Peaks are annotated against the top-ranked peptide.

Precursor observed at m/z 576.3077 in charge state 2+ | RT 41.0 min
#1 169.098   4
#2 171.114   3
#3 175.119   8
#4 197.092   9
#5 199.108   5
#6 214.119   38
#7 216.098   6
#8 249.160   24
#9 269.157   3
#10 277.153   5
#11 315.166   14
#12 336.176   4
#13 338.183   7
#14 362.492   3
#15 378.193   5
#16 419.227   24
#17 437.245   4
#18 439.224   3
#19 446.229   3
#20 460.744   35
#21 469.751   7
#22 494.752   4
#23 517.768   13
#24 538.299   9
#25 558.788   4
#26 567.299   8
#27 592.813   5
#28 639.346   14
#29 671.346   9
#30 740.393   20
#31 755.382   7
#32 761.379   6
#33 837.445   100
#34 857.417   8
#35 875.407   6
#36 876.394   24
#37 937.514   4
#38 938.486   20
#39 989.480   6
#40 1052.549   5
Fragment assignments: 837.445 y7, 214.119 b2, 460.744 y8-18^2, 419.227 y7^2, 938.486 y8, 740.393 y6, 315.166 b3, 639.346 y5, 517.768 y9-18^2, 197.092 b2-17, 538.299 y4, 567.299 p-18^2, 175.119 y1, 338.183 y2, 469.751 y8^2, 216.098 int(NT), 199.108 int(TP), 171.114 int(TP-28)
Proposed sequence: VNTPTTTVYR
Assignment confidence: 0.99
PTMs: none
Chemical formula: C50H82N14O17
Calculated mass: 1150.5982 Da
Precursor error: +2.3 ppm
Share of listed intensity explained: 70%
Source protein: Threonine--tRNA ligase 1, cytoplasmic (TARS1, P26639)
Residues: 244-253
Neutral mass: 1150.601 Da
Residues the ladder does not order: V1-N2, T7-V8

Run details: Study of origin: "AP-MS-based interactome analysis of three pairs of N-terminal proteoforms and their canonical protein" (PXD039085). Material from Homo sapiens was analysed. Conditions of this sample: strain: HEK293T; material: cells (anti-FLAG pull-down from lysate); treatment: bait EIF4A1-FLAG canonical (full-length). Proteins were cut into peptides with trypsin. Acquired on Q Exactive HF with HCD.